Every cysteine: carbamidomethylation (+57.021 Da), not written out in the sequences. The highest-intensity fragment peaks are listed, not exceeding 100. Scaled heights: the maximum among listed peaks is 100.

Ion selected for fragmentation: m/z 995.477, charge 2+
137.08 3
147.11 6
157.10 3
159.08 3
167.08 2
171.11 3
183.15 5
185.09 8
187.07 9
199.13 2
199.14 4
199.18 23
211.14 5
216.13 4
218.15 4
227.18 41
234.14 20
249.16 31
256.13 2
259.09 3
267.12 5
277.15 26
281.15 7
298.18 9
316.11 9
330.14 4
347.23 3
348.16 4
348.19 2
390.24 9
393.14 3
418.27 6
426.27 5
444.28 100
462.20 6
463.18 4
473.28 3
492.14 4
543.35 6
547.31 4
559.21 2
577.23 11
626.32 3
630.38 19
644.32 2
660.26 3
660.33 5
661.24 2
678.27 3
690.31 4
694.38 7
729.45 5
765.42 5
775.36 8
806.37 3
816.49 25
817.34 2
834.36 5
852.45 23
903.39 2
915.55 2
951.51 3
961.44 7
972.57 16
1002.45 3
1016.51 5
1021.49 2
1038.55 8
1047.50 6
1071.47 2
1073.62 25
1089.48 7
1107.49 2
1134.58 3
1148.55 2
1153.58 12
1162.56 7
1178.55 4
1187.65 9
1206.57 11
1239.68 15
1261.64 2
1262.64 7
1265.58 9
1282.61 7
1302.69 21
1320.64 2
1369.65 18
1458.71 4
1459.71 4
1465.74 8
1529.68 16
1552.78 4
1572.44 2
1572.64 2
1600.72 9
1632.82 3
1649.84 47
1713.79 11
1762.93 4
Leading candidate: YILACSEDSVSAFESIAK
P(correct): 0.99
PTMs: only the fixed ones | Chemical formula: C87H136N20O31S | Calculated monoisotopic mass: 1988.9401 Da | Bonds covered: 15 of 17 | From protein: Cytidylyltransferase (FUT82_00120, A0A0B7GWJ9) | Residues: 50-67
Marked peaks: 147.11 -> y1; 218.15 -> y2; 418.27 -> y4; 547.31 -> y5; 694.38 -> y6; 765.42 -> y7; 852.45 -> y8; 951.51 -> y9; 1038.55 -> y10; 1153.58 -> y11; 1282.61 -> y12; 1369.65 -> y13; 1529.68 -> y14; 1600.72 -> y15; 1713.79 -> y16; 277.15 -> b2; 390.24 -> b3; 1265.58 -> y12-NH3; 249.16 -> a2; 330.14 -> internal-AFE-H2O; 348.16 -> internal-AFE; 492.14 -> internal-CSED

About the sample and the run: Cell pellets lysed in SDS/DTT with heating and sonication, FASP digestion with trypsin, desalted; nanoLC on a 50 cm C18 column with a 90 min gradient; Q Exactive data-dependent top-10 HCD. Conditions of this sample: organism: Treponema phagedenis; material: cell pellet. The peptides result from digestion with trypsin. Measurements were performed with Q Exactive as the instrument.